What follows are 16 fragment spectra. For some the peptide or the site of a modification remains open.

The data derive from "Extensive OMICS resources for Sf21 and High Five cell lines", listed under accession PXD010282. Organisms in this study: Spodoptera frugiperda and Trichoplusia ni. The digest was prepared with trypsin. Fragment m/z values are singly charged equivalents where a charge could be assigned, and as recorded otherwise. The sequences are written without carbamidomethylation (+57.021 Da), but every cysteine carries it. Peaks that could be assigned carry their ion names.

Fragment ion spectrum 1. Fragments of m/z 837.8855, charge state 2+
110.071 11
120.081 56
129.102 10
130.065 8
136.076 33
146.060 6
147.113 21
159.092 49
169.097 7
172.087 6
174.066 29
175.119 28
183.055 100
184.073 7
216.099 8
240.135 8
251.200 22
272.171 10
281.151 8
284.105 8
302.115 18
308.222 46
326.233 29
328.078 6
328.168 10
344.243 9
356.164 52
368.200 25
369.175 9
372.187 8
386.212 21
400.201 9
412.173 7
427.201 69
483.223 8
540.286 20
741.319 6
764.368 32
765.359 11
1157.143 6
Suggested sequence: no confident match

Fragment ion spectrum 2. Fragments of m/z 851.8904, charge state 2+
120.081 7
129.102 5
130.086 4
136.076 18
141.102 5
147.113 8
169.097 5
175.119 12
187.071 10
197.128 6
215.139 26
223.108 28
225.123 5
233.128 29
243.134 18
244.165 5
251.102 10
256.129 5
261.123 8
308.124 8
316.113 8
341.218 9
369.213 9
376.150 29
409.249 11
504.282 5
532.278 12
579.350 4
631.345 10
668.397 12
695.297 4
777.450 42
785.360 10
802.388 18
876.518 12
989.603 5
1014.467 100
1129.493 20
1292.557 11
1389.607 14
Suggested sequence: none found

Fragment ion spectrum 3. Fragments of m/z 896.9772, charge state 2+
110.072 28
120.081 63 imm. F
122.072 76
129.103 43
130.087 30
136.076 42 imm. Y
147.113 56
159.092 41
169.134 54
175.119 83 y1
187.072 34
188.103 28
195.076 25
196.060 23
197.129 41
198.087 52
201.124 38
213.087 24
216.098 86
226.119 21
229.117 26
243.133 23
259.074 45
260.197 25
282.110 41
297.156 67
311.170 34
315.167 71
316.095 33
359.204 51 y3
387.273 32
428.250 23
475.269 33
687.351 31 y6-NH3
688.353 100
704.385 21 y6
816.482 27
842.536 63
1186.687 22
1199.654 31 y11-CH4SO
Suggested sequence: YGLPVNFQAVVM[+15.9949]VPSR (confidence 0.20); else SLPTTTRGEDVFQTLK (confidence 0.15)
Another sequence also explains some of the peaks.

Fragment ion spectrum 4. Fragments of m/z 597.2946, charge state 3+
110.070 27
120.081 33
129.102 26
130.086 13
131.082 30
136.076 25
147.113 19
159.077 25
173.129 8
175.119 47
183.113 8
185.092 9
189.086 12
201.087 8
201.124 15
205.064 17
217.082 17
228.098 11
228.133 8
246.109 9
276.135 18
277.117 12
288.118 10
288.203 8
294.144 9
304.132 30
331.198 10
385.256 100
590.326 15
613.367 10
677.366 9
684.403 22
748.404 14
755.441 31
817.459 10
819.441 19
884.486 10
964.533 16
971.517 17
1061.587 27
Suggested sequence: no reliable match

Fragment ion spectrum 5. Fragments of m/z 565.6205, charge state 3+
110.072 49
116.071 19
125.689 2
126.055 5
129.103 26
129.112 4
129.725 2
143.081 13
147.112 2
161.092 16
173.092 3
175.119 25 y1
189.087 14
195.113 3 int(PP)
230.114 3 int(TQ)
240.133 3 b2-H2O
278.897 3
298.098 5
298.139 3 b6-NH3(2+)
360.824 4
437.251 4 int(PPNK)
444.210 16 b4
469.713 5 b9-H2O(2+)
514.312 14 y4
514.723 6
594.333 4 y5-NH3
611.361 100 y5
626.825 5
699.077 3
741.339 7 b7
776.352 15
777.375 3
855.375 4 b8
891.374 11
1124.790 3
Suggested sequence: KEDAPAENTQPPNKR (confidence 0.90)
PTMs: none | Intensity explained: 47%

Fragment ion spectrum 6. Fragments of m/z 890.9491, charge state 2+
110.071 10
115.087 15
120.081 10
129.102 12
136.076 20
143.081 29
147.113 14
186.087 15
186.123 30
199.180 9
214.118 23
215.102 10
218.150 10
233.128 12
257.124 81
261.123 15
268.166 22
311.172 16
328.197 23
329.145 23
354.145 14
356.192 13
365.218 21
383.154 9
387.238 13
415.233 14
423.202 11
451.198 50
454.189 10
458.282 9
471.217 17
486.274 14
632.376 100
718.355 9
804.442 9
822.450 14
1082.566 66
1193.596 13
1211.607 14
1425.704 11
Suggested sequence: none found

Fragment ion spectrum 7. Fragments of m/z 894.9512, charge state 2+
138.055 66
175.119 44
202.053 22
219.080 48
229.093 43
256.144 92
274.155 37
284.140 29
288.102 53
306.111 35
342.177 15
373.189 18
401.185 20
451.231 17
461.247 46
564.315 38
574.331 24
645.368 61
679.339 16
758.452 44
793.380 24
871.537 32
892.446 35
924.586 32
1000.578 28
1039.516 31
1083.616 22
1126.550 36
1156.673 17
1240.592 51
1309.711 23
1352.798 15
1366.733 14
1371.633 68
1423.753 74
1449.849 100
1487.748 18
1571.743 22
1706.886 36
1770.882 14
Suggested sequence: no confident match

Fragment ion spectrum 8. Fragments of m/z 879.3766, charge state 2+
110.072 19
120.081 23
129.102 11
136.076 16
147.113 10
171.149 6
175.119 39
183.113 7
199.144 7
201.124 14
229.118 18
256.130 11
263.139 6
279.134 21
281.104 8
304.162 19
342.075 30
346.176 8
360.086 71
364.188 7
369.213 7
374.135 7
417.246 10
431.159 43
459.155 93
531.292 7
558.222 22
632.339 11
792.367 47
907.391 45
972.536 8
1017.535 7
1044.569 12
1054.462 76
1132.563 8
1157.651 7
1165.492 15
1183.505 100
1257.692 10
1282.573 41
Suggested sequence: no confident match

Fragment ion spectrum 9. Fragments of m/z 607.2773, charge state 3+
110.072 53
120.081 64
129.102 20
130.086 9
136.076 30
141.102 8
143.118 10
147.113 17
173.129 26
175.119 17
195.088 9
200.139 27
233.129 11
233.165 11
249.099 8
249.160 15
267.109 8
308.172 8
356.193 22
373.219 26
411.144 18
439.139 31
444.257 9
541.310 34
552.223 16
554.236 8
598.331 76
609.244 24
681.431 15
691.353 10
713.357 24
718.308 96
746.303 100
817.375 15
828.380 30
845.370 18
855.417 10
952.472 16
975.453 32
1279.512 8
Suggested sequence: not identified

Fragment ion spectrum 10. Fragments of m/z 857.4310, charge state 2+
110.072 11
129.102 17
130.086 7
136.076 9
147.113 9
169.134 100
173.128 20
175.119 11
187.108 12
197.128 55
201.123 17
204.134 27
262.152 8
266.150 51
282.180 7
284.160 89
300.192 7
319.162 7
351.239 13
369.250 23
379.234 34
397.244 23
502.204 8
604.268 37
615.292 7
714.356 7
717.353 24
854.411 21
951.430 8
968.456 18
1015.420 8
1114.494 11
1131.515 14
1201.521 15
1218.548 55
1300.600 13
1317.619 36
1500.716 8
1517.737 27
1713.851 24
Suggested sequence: none found

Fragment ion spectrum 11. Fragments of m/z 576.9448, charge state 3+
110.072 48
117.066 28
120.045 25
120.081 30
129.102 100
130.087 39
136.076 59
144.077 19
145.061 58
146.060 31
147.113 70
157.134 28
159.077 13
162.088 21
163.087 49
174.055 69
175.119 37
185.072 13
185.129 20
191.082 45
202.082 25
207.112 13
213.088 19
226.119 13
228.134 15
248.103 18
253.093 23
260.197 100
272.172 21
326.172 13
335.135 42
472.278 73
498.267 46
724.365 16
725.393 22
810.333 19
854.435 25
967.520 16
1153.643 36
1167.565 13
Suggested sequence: unassigned

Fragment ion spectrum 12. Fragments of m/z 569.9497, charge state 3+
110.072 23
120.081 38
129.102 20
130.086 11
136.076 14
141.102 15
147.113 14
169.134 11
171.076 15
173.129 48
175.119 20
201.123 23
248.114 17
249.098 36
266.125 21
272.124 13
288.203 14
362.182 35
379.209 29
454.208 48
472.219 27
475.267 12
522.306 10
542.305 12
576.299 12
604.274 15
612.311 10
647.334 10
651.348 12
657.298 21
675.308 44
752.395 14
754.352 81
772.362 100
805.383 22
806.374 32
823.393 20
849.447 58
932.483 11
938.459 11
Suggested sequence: unassigned

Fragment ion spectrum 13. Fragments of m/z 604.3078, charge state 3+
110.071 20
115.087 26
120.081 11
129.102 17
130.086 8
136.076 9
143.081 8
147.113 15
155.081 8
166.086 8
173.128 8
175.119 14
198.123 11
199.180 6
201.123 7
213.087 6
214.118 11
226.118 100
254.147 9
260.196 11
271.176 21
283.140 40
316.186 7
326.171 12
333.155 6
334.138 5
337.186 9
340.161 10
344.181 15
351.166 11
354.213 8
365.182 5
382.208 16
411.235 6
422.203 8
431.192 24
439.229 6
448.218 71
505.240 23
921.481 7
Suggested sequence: unassigned

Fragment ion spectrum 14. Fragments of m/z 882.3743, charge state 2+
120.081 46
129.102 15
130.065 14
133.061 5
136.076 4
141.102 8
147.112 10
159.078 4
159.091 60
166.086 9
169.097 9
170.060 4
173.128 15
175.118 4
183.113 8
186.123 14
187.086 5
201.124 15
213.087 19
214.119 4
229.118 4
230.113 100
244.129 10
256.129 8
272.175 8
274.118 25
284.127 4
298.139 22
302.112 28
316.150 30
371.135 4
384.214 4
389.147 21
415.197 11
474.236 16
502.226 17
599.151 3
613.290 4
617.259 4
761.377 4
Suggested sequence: not identified

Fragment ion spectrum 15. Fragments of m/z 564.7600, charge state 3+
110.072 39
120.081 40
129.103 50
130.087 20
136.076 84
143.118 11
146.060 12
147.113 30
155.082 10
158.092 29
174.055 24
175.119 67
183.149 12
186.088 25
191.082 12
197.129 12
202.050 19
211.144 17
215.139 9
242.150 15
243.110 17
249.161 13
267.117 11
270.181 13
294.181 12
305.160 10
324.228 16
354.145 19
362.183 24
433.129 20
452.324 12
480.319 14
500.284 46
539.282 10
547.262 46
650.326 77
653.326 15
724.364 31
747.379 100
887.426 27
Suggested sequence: not identified

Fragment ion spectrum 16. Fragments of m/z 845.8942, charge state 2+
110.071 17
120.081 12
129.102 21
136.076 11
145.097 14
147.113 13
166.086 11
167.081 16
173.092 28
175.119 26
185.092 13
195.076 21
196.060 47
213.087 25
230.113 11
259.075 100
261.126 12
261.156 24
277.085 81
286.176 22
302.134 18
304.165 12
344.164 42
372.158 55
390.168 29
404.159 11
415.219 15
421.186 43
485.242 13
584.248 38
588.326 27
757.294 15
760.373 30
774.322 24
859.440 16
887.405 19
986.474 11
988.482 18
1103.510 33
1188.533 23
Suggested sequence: no reliable match